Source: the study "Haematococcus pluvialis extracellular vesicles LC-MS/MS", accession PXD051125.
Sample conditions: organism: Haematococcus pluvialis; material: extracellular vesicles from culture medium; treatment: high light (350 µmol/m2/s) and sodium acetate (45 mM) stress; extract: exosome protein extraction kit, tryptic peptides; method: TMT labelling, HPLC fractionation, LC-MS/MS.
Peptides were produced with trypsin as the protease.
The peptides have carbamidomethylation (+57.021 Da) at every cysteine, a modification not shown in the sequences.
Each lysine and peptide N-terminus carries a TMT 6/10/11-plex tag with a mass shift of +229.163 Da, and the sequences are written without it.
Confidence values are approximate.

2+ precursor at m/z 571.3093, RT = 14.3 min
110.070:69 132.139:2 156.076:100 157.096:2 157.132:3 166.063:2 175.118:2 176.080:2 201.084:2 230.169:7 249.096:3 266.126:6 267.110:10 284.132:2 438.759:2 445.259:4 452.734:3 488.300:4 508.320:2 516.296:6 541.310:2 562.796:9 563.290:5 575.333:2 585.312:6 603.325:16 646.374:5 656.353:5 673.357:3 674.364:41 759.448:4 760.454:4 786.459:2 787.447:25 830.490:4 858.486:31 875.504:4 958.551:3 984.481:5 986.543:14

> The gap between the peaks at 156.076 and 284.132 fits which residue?
The peaks are 128.056 apart, matching glutamine (Q) with residue mass 128.059.

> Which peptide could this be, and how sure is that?
SQASALAQH (almost certain)

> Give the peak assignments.
y1 156.076
y2 284.132
b2 445.259
b3 516.296
b4 603.325
b5 674.364
b6 787.447
b7 858.486
b8 986.543
y2-H2O 266.126
y2-NH3 267.110
b4-H2O 585.312
b5-H2O 656.353
a3 488.300
a4 575.333
a5 646.374
a6 759.448
a7 830.490
a8 958.551
p-NH3 2+ 562.796
immonium H 110.070
intact tag 230.169

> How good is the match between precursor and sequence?
The m/z calculates to 571.3118, so the error is -4.4 ppm.

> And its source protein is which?
malate dehydrogenase (HaLaN_13510, A0A699Z4G6, Haematococcus lacustris), residues 347 to 355.

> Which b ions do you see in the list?
b2, b3, b4, b5, b6, b7 and b8.

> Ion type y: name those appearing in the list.
y1 and y2.